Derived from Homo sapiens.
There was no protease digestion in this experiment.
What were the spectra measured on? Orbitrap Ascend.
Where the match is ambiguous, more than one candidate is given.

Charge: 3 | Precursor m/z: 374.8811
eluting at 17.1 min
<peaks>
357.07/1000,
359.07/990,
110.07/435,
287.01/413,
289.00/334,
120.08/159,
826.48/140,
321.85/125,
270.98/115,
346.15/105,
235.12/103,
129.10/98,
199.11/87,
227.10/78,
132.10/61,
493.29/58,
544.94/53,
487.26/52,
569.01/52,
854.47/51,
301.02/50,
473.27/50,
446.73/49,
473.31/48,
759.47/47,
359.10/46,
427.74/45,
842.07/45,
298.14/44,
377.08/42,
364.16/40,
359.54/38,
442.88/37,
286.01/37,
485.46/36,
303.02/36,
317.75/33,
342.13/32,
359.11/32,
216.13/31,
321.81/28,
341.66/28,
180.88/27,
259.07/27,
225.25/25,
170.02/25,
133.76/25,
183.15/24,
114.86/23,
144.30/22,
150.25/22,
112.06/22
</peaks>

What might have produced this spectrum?
HPEASKKNVL
How sure: almost certain, 99%

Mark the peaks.
110.07 = imm(H) | 132.10 = y1 | 235.12 = b2 | 346.15 = b3-H2O | 364.16 = b3 | 446.73 = b8(2+) | 473.31 = y4 | 487.26 = b9-H2O(2+) | 493.29 = y9(2+) | 759.47 = y7

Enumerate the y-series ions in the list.
y1, y4, y7 and y9.